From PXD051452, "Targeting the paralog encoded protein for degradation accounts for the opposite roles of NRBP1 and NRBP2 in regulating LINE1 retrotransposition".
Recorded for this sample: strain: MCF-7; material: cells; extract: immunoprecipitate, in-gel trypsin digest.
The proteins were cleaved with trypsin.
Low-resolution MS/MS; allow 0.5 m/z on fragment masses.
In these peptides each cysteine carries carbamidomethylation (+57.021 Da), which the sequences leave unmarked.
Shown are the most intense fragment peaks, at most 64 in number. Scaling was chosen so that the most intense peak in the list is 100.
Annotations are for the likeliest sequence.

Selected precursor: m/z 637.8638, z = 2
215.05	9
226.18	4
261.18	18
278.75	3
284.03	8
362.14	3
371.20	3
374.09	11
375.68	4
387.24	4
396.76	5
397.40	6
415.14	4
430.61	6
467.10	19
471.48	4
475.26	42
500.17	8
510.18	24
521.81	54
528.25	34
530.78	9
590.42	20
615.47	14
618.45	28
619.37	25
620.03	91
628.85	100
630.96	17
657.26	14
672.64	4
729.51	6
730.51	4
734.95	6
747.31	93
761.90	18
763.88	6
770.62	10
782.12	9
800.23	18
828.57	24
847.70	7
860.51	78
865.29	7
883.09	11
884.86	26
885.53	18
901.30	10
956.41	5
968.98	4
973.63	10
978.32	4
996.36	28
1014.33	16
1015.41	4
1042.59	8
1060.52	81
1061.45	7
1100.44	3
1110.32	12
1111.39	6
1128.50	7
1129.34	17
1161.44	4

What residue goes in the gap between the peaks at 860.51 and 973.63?
The gap is 113.12, which matches leucine or isoleucine (L/I), residue mass 113.08.

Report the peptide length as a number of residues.
Length: 11 residues.

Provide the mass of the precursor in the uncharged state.
1273.713 Da, found by subtracting 1.00728 from the m/z and multiplying the difference by 2.

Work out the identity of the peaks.
  215.05 b2
  261.18 y2
  284.03 b3-18
  374.09 y3
  387.24 a4
  415.14 b4
  430.61 y7^2
  475.26 y4
  510.18 b5-18
  521.81 y9-18^2
  528.25 b5
  530.78 y9^2
  618.45 y5
  628.85 prec-18^2
  657.26 b6
  747.31 y6
  800.23 b7
  860.51 y7
  901.30 b8
  956.41 y8-17
  973.63 y8
  996.36 b9-18
  1014.33 b9
  1015.41 b9 isotope
  1042.59 y9-18
  1060.52 y9
  1061.45 y9 isotope
  1128.50 b10
  1161.44 y10

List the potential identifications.
LTSLLEE[Methyl]TLNK
ID confidence: 90%

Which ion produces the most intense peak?
The signal at m/z 628.85 corresponds to prec-18^2, namely the whole peptide after loss of water.

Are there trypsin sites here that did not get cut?
Count: 0.

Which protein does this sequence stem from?
Nuclear receptor-binding protein (NRBP1, Q9UHY1), residues 507 to 517.

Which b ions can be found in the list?
b2, b4, b5, b6, b7, b8, b9 and b10.